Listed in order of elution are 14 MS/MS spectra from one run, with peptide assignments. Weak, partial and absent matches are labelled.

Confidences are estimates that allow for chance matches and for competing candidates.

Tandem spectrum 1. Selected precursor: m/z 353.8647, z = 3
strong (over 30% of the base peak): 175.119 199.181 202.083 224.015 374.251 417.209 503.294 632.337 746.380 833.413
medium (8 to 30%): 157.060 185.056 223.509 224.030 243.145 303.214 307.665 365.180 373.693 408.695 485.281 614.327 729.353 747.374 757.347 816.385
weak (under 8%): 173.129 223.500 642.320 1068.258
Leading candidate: IISNEQ[Deamidated]AKR, probability 99%
What each peak is: y1+ 175.119; y2+ 303.214; y3+ 374.251; y4+ 503.294; y5+ 632.337; y6+ 746.380; y6++ 373.693; y7+ 833.413; y7++ 417.209; y4-H2O+ 485.281; y5-H2O+ 614.327; y5-H2O++ 307.665; y6-NH3+ 729.353; y6-NH3++ 365.180; y7-NH3+ 816.385; y7-NH3++ 408.695; a2+ 199.181; int(SN) 202.083

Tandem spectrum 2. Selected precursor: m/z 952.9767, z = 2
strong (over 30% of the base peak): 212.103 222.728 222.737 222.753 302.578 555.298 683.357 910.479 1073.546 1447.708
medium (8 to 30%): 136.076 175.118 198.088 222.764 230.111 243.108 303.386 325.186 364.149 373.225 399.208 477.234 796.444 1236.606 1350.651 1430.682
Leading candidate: LTQNPNYYNLQGVSHR selected as M+1, probability 99%
What each peak is: y1+ 175.118; y3+ 399.208; y5+ 555.298; y6+ 683.357; y7+ 796.444; y8+ 910.479; y9+ 1073.546; y10+ 1236.606; y11+ 1350.651; y12+ 1447.708; y12-NH3+ 1430.682; b3-H2O+ 325.186; int(NP) 212.103; int(TQ) 230.111; int(QN) 243.108; Y immonium 136.076

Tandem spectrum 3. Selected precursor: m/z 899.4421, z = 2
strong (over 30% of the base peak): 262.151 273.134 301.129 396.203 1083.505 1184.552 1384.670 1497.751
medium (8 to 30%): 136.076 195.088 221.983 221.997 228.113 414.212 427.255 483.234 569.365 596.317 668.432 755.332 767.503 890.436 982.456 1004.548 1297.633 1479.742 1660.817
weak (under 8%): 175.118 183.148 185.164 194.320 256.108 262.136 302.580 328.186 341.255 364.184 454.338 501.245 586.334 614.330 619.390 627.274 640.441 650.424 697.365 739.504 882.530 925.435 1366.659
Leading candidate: no peptide assigned

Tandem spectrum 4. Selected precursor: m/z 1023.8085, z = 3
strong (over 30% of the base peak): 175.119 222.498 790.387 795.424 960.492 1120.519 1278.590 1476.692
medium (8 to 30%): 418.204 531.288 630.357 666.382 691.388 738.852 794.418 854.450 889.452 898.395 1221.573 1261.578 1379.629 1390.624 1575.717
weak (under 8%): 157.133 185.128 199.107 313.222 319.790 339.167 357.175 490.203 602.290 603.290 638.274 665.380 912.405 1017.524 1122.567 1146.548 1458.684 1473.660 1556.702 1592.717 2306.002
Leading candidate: LAGVNVHYYEDETTPTGTC[Carbamidomethyl]AVC[Carbamidomethyl]VLGGER selected as M+1, probability 99%
What each peak is: y1+ 175.119; y4+ 418.204; y5+ 531.288; y6+ 630.357; y7+ 790.387; y8+ 889.452; y9+ 960.492; y10+ 1120.519; y11+ 1221.573; y12+ 1278.590; y13+ 1379.629; y14+ 1476.692; y14++ 738.852; b2+ 185.128; b7+ 691.388; b8+ 854.450; b9+ 1017.524; b10+ 1146.548; b11+ 1261.578; b12+ 1390.624; b14+ 1592.717; y11-H2O++ 602.290; y14-H2O+ 1458.684; b13-H2O+ 1473.660; a2+ 157.133; int(TP) 199.107; int(TPTG) 357.175

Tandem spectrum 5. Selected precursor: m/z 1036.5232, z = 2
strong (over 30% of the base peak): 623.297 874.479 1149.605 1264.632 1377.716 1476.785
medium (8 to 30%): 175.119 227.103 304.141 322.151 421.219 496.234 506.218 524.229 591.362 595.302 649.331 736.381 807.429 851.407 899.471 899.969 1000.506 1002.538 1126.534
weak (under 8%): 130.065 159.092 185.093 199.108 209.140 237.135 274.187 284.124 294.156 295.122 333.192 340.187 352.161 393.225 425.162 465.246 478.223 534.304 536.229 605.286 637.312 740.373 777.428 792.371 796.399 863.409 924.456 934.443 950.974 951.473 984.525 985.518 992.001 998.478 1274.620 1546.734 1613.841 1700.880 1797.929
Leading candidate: VC[Carbamidomethyl]PSHILDFQPGEAFVVR selected as M+1, probability 98%
What each peak is: y1+ 175.119; y2+ 274.187; y5+ 591.362; y7+ 777.428; y8+ 874.479; y9+ 1002.538; y10+ 1149.605; y11+ 1264.632; y12+ 1377.716; y9-H2O+ 984.525; y9-NH3+ 985.518; int(PS) 185.093; int(PGE) 284.124; int(PSH-H2O) 304.141; int(PSH) 322.151

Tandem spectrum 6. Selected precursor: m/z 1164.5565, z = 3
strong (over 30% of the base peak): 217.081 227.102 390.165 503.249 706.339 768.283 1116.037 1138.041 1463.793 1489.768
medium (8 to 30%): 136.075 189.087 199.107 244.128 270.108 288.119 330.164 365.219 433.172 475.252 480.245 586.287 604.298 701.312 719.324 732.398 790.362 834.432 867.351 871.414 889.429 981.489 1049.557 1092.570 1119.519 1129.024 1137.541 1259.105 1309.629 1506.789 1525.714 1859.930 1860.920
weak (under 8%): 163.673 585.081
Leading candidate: unidentified

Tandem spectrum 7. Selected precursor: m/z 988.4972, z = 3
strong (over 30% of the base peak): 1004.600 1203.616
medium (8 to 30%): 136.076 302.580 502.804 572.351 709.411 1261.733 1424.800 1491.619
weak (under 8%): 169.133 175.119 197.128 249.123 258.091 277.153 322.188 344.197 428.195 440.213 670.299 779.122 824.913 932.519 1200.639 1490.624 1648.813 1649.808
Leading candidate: FEPC[Carbamidomethyl]GLNQLYAMNYGTVPVVHAVGGLR selected as M+1, probability 60%
What each peak is: y1+ 175.119; y6+ 572.351; y7+ 709.411; y10+ 1004.600; y10++ 502.804; y13+ 1261.733; y14+ 1424.800; a2+ 249.123; int(VP-CO) 169.133; int(VP) 197.128; int(PC[Carbamidomethyl]) 258.091; int(LY) 277.153; int(PC[Carbamidomethyl]GL) 428.195; int(PC[Carbamidomethyl]GLNQ) 670.299; Y immonium 136.076

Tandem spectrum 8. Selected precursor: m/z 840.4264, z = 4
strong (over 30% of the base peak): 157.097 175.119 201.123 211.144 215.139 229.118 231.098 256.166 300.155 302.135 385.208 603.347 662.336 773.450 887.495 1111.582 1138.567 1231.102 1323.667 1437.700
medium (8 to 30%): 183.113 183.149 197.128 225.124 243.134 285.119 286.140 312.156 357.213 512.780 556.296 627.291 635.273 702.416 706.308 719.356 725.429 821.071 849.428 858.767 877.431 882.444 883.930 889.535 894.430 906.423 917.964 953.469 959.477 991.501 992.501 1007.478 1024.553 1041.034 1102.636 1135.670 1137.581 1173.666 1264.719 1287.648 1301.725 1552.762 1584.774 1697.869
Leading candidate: GVVEVMEAIGEGHVFHLLDPDSHNAVSLLDR selected as M+3, probability 90%
What each peak is: y1+ 175.119; y5+ 603.347; y6+ 702.416; y7+ 773.450; y8+ 887.495; y9+ 1024.553; y9++ 512.780; y10+ 1111.582; y10++ 556.296; y12+ 1323.667; y12++ 662.336; b2+ 157.097; b3+ 256.166; b4+ 385.208; a4+ 357.213; int(IGE) 300.155

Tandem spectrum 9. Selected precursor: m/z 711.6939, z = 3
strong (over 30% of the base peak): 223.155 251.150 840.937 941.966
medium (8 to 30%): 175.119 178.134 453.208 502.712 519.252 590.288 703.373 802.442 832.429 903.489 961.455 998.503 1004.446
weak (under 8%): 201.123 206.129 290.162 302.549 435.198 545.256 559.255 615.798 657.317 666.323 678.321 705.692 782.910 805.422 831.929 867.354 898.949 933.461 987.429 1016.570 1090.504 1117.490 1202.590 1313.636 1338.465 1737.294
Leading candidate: no reliable match

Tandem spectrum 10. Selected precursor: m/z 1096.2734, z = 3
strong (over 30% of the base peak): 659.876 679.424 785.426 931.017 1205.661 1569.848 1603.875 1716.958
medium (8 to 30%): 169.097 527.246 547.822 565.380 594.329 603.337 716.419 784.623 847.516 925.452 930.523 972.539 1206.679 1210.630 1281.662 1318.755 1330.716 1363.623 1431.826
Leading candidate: RIPVVNPATEQIIGDIPAATKEDVDLAVAAAK selected as M+1, probability 90%
What each peak is: y10+ 972.539; y13+ 1330.716; y16+ 1569.848; y16++ 785.426; b5+ 565.380; b6+ 679.424; b8+ 847.516; b11+ 1205.661; b11++ 603.337; b12+ 1318.755; b12++ 659.876; b13+ 1431.826; b13++ 716.419; b15+ 1603.875; b16+ 1716.958; b11-H2O++ 594.329; int(PA) 169.097; int(PATEQ) 527.246

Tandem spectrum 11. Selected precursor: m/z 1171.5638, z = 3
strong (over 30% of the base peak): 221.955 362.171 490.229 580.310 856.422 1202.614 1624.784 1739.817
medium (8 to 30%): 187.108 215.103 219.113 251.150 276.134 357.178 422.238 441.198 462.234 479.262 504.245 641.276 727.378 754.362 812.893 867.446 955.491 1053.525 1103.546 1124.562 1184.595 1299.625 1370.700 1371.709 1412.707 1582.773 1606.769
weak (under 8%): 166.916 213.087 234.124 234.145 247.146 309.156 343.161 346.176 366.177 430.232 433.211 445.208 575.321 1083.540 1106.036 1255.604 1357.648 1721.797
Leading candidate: IHDLIGTHTDVPAPDMGTGPQTMAWILDEYSK selected as M+3, probability 90%
What each peak is: y2+ 234.145; y5+ 641.276; y6+ 754.362; y7+ 867.446; y8+ 1053.525; y9+ 1124.562; y10+ 1255.604; y15+ 1739.817; b2+ 251.150; b3+ 366.177; b4+ 479.262; b10+ 1103.546; b11+ 1202.614; b13+ 1370.700; b15+ 1582.773; b11-H2O+ 1184.595; b13+ 13C 1371.709

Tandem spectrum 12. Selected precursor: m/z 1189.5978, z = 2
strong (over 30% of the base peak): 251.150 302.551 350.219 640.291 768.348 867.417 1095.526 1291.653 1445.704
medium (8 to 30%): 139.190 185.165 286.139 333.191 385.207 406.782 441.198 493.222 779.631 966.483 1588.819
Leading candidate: LVEGLGGSGLAMPVEVVQFC[Carbamidomethyl]WK selected as M+2, probability 90%
What each peak is: y2+ 333.191; y3+ 493.222; y4+ 640.291; y5+ 768.348; y6+ 867.417; y7+ 966.483; y8+ 1095.526; y10+ 1291.653; a2+ 185.165; int(VEG) 286.139

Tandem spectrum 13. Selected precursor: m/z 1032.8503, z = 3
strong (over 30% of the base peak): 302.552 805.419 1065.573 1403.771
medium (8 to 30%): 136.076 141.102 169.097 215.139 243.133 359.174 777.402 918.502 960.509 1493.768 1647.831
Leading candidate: APSNSASSAYLEAAKEDPLQFLPSGFLER selected as M+1, probability 60%
What each peak is: y7+ 805.419; y8+ 918.502; y9+ 1065.573; y12+ 1403.771; y14+ 1647.831; b2+ 169.097; a2+ 141.102; int(LE-CO) 215.139; int(LE) 243.133; Y immonium 136.076

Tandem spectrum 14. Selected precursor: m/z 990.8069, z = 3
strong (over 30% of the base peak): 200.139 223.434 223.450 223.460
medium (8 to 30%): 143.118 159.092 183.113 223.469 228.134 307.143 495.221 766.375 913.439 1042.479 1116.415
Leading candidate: NLDDTISDEKLKEMFFEFGTITSC[Carbamidomethyl]K selected as M+2, probability 90%
What each peak is: y2+ 307.143; y4+ 495.221; y7+ 766.375; y8+ 913.439; y9+ 1042.479; b2+ 228.134; a2+ 200.139

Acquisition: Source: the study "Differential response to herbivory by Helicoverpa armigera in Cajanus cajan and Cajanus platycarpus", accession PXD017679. The analysed material came from Cajanus cajan. Experimental condition: material: leaf. The digestion used trypsin. Mass spectrometer used: Q Exactive HF.